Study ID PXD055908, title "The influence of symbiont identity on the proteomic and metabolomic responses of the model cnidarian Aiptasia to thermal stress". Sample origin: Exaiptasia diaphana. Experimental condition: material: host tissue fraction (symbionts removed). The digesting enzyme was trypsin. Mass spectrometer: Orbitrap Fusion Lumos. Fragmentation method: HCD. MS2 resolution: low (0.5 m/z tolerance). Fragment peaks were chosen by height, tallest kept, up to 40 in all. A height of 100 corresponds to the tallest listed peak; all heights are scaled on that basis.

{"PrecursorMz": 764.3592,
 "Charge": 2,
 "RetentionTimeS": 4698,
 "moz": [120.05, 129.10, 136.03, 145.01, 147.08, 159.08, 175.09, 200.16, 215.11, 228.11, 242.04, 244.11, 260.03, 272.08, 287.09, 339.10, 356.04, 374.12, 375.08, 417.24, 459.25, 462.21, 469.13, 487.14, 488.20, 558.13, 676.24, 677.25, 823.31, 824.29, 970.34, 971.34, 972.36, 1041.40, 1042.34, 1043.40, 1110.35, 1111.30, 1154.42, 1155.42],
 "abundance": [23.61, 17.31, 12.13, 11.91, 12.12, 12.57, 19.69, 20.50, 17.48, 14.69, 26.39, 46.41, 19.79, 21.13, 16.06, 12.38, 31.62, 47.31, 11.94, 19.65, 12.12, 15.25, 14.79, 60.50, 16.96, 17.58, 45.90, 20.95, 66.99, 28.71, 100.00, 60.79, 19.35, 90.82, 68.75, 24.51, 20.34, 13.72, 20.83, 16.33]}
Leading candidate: [Carbamidomethyl]-DSNLAFFGSDLER
Chance of being right: 0.45
Could also be: D[Carbamidomethyl]SNLAFFGSDLER [0.25]
The site of the modification is ambiguous.
Neutral mass: 1526.704 Da
Fragment matches (top candidate):
120.05: imm(F)
145.01: a1+
175.09: y1+
242.04: b2-H2O+
260.03: b2+
287.09: y2-NH3+
339.10: y6++
356.04: b3-H2O+
374.12: b3+
375.08: b3+ isotope
417.24: y3+
469.13: b4-H2O+
487.14: b4+
488.20: b4+ isotope
558.13: b5+
676.24: y6+
677.25: y6+ isotope
823.31: y7+
824.29: y7+ isotope
970.34: y8+
971.34: y8+ isotope
1041.40: y9+
1042.34: y9+ isotope
1154.42: y10+
1155.42: y10+ isotope